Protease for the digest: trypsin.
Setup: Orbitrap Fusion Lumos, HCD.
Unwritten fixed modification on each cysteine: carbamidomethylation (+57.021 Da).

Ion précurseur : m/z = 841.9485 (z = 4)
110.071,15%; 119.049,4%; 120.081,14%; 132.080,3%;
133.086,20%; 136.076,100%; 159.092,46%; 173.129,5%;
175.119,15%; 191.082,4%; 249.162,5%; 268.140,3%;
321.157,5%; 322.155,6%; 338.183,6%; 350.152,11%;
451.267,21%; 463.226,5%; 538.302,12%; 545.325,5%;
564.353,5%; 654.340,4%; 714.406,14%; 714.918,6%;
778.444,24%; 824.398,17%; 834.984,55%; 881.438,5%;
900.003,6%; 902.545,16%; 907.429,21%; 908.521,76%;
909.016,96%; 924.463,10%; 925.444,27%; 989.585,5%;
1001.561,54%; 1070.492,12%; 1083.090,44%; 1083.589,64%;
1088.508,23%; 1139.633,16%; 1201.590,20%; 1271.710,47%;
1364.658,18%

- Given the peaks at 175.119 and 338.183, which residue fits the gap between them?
  The match is tyrosine (Y): gap 163.064, residue mass 163.063.

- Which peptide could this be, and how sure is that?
  SLLHSNGNTYLYWFLQRPGQSPQLLIYR
How sure: high
Could also be: -

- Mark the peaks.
  y1 175.119
y2 338.183
y4 564.353
y7 902.545
y8 989.585
y11 1271.710
y12^2+ 714.406
y13^2+ 778.444
y14^2+ 834.984
y15^2+ 908.521
y16^2+ 1001.561
y17^2+ 1083.090
y18^2+ 1139.633
b4 451.267
b5 538.302
b9 924.463
y2-17 321.157
y15-17^2+ 900.003
b9-17 907.429
b10-17 1070.492
a2 173.129
YW-28 internal 322.155
YW internal 350.152
FLQR internal 545.325
immonium H 110.071
immonium F 120.081
immonium Y 136.076
immonium W 159.092
y15^2+ isotope 909.016
y17^2+ isotope 1083.589

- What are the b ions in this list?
  b4, b5 and b9.

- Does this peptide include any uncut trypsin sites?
  Count: 0.

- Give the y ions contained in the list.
  y1, y2, y4, y7, y8, y11, y12, y13, y14, y15, y16, y17 and y18.